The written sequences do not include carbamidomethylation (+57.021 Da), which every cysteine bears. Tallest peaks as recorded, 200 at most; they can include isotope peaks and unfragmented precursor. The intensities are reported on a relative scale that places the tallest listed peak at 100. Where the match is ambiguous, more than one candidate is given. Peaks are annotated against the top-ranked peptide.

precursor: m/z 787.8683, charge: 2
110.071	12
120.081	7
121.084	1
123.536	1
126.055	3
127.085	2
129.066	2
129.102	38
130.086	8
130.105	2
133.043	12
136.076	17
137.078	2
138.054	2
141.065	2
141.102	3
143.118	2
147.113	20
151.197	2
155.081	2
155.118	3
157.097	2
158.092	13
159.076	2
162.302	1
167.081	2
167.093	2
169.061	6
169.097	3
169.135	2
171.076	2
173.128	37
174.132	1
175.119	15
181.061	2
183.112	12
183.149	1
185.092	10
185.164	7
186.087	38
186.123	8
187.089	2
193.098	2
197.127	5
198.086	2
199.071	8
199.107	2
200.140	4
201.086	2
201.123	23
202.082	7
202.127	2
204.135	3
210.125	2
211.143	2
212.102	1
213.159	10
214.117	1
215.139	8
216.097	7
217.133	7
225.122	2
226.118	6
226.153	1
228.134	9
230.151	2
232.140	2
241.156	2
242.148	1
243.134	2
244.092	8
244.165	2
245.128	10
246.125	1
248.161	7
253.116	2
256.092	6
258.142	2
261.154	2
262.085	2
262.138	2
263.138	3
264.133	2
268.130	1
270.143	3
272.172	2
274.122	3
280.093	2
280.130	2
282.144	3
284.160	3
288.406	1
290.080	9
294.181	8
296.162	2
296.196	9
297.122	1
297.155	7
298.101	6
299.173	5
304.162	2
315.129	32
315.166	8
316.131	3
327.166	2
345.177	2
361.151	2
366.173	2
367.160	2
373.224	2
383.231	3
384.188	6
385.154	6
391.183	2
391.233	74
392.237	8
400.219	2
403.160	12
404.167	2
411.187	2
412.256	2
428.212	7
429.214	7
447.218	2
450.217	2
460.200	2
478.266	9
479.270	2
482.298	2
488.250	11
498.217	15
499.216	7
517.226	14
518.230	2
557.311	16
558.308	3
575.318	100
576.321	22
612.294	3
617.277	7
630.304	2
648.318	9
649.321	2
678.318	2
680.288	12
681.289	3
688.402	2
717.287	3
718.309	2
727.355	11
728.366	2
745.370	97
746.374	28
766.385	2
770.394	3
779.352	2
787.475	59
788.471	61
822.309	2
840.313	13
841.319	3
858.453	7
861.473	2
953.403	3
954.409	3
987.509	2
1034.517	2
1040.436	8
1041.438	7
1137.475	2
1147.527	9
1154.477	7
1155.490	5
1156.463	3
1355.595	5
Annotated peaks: 147.11 y1 +K; 248.16 y2 +T; 450.22 y4 +SD; 648.32 y6 +PT; 745.37 y7 +P; 858.45 y8 +I; 1147.53 y10 +CE; 186.09 b2 +NA; 315.13 b3 +E; 428.21 b4 +L; 717.29 b6 +CE; 129.10 y1-H2O; 130.09 y1-NH3; 230.15 y2-H2O; 345.18 y3-H2O; 630.30 y6-H2O; 727.36 y7-H2O; 169.06 b2-NH3; 297.12 b3-H2O; 298.10 b3-NH3; 411.19 b4-NH3; 158.09 a2; 400.22 a4; 779.35 p-NH3^2; 296.16 int. PPT; 498.22 int. PPTSD; 133.04 immonium C(cam); 130.11 y1-H2O 13C; 187.09 b2 13C; 316.13 b3 13C; 499.22 int. PPTSD 13C; 649.32 y6 13C; 746.37 y7 13C
Suggested sequence: NAELCEIPPTSDTK
Estimated probability: 99%
Other possibilities: none
Mods: only the fixed ones
Chemical formula: C65H107N17O26S
Mass error: -4.7 ppm
Bond coverage: 9 of 13
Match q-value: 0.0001
From protein: UBX domain-containing protein 4 (UBXN4, Q92575)
Organism: Homo sapiens
Neutral mass: 1573.722 Da
Order not fixed by the main ion series: N1-A2, C5-E6, P9-T10, S11-D12

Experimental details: The origin of the sample is Homo sapiens. Experimental condition: strain: VM-CUB-1; material: cultured cells; genotype: empty vector control; health: urothelial carcinoma; medium: DMEM GlutaMAX with 10% fetal calf serum. Proteins were subjected to digestion with trypsin. MS/MS on Q Exactive, fragmentation by HCD.